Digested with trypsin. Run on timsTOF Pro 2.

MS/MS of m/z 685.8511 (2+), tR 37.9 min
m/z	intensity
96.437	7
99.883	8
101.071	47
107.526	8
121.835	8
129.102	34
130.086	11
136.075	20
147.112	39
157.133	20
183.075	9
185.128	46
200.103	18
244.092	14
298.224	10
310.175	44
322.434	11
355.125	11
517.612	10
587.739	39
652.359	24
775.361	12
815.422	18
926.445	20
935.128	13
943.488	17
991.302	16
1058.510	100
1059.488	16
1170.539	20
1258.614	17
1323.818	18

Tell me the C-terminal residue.
Lysine, symbol K.

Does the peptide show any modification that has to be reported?
The answer is no.

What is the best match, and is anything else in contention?
IAQDQYTQIYK
ID confidence: almost certain, 99%
Other contenders: none in contention

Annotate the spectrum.
101.071 is immonium Q, 129.102 is y1-H2O, 130.086 is y1-NH3, 136.075 is immonium Y, 147.112 is y1, 157.133 is a2, 185.128 is b2, 200.103 is internal AQ, 244.092 is internal QD, 310.175 is y2, 652.359 is y5, 815.422 is y6, 943.488 is y7, 1058.510 is y8

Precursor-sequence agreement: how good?
The m/z calculates to 685.8512, so the error is -0.1 ppm.

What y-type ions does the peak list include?
y1, y2, y5, y6, y7 and y8.

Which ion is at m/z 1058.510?
The ion y8 gives the peak at m/z 1058.510; it corresponds to the last 8 residues (DQYTQIYK), charge 1+.